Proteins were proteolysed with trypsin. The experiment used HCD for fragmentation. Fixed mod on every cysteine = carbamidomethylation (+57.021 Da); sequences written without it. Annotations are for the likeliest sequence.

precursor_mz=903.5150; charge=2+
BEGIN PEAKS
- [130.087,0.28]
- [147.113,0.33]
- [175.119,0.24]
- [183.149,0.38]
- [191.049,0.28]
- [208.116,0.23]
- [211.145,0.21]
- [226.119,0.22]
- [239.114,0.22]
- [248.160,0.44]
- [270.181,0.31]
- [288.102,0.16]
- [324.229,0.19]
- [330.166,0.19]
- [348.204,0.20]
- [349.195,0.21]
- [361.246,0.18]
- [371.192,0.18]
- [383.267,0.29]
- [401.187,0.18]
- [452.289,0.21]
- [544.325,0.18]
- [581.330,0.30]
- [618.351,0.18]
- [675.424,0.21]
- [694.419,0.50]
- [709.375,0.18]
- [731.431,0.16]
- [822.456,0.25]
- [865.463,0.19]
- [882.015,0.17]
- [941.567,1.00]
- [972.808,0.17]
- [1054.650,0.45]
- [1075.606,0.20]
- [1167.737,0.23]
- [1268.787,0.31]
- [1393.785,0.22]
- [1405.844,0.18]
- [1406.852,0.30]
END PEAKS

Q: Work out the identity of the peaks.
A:
| m/z | ion |
|---|---|
| 147.113 | y1 +K |
| 248.160 | y2 +T |
| 361.246 | y3 +L |
| 618.351 | y5 +QE |
| 731.431 | y6 +L |
| 941.567 | y8 +PL |
| 1054.650 | y9 +I |
| 1167.737 | y10 +I |
| 1268.787 | y11 +T |
| 1405.844 | y12 +H |
| 191.049 | b1 +(+43.01)-M(+15.99) |
| 288.102 | b2 +P |
| 401.187 | b3 +L |
| 865.463 | b7 |
| 1075.606 | b9 +PL |
| 130.087 | y1-NH3 |
| 694.419 | y12-H2O^2+ |
| 183.149 | internal-PL-CO |
| 211.145 | internal-PL |
| 239.114 | internal-HT |
| 324.229 | internal-IIP |
| 348.204 | internal-PLH |
| 371.192 | internal-LQE |
| 452.289 | internal-PLLQ |
| 581.330 | internal-PLLQE |
| 675.424 | internal-PLHTII |
| 1406.852 | y12 iso1 |

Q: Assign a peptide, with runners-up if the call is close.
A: (+43.01)-M(+15.99)PLHTIIPLLQELTK
Estimated probability: 0.99

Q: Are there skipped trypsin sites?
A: No missed sites.

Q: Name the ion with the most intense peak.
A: m/z 941.567 is due to y8, that is, the last 8 residues (PLLQELTK), charge 1+.